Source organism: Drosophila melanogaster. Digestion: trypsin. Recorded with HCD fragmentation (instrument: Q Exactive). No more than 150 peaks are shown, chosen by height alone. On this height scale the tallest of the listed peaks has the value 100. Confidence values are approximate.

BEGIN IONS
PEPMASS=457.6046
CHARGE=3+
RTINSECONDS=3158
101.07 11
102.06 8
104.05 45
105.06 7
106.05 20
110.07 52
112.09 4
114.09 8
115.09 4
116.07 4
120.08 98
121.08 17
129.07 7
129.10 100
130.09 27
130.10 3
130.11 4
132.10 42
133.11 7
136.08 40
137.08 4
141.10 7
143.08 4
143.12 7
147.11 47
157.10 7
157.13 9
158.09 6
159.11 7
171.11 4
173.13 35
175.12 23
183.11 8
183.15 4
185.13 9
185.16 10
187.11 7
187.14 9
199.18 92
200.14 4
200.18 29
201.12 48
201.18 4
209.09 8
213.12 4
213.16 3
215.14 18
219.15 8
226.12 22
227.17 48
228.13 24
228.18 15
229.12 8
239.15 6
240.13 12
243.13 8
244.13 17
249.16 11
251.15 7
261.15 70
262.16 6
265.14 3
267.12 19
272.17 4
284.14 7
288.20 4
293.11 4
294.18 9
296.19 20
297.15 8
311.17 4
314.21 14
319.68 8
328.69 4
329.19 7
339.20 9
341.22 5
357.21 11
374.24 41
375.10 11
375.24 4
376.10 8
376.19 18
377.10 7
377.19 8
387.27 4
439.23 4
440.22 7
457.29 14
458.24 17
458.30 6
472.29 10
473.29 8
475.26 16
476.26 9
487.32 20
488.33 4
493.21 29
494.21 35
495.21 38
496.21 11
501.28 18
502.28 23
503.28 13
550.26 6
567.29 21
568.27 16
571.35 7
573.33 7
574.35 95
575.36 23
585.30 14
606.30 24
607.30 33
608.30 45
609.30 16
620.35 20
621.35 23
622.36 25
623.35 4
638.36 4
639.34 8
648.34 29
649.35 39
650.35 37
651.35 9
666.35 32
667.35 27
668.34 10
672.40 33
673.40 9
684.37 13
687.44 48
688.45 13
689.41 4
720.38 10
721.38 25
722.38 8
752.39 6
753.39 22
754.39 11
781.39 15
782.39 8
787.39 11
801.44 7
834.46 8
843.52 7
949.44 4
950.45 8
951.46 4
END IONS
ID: QKEAAGVISLLNK
Certainty: high, 99%
Other contenders: none
PTMs: none
Elemental formula: C60H107N17O19
Calculated mass: 1369.7929 Da
Mass error: -0.7 ppm
Cleavages seen: 8 of 12
Protein: RNA-binding protein spenito (nito, Q7KMJ6)
Residues: 733-745
Organism: Drosophila melanogaster
Order not fixed by the main ion series: Q1-A5
Fragment ions: a1 = 101.07 | Imm-E = 102.06 | b2-H2O++ = 120.08 | y1-H2O = 129.10 | y1-NH3 = 130.09 | y1-H2O isotope = 130.11 | y1 = 147.11 | int(AGV) = 228.13 | b2-H2O = 239.15 | b2-NH3 = 240.13 | y2-NH3 = 244.13 | y2 = 261.15 | y2 isotope = 262.16 | int(ISL-H2O) = 296.19 | int(ISL) = 314.21 | int(LLN) = 341.22 | y3-NH3 = 357.21 | y3 = 374.24 | y3 isotope = 375.24 | b4-H2O = 439.23 | b4-NH3 = 440.22 | y4 = 487.32 | y4 isotope = 488.33 | b6-H2O = 567.29 | b6-NH3 = 568.27 | y5 = 574.35 | y5 isotope = 575.36 | b6 = 585.30 | b7-H2O = 666.35 | b7 = 684.37 | y6 = 687.44 | y6 isotope = 688.45 | y8 = 843.52